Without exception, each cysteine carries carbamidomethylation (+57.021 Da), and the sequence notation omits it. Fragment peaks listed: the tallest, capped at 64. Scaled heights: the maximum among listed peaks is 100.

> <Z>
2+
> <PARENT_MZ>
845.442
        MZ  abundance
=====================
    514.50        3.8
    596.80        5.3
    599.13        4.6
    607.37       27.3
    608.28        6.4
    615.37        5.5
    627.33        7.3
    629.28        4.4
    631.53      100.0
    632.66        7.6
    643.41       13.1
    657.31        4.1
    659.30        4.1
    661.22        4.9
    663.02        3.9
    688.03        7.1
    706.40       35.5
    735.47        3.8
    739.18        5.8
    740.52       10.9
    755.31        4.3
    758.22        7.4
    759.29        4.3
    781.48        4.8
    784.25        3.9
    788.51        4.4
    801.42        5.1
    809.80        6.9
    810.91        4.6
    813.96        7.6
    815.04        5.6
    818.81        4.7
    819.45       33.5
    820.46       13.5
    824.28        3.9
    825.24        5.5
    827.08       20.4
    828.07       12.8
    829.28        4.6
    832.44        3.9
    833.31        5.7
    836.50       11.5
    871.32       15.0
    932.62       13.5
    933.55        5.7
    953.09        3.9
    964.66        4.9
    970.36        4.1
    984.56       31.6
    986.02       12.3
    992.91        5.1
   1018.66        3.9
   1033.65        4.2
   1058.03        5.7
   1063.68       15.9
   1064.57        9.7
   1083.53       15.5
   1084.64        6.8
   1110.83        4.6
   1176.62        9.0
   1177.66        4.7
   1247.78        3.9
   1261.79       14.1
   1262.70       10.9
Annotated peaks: [(607.37, "y5"), (706.40, "y6 +V"), (819.45, "y7 +L"), (932.62, "y8 +I"), (1063.68, "y9 +M"), (1176.62, "y10 +L"), (1247.78, "y11 +A"), (627.33, "b6"), (758.22, "b7 +M"), (871.32, "b8 +I"), (984.56, "b9 +L"), (1083.53, "b10 +V"), (801.42, "y7-H2O"), (740.52, "b7-H2O"), (836.50, "precursor-H2O 2+"), (608.28, "y5 isotope"), (759.29, "b7 isotope"), (820.46, "y7 isotope"), (933.55, "y8 isotope"), (1064.57, "y9 isotope"), (1084.64, "b10 isotope"), (1177.66, "y10 isotope")]
ID: SPEEALMILVPEAYK
Probability correct: 99%
Modified residues: none
Theoretical neutral mass: 1688.8695 Da
Matched intensity: 45%
Protein: glutamate synthase (ferredoxin) (KP509_38G027700, A0A8T2Q2J3)
Residues: 389-403
Taxon: Ceratopteris richardii
Precursor neutral mass: 1688.869 Da
Stretches of unproven order: S1-E4, P11-K15

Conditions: Sample organism: Ceratopteris richardii. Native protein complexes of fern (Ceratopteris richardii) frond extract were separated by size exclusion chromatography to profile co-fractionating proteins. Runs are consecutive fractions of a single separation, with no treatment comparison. The protein sample was treated with trypsin for digestion. Spectra were acquired on Orbitrap Fusion. Fragment m/z values are accurate only to about 0.5.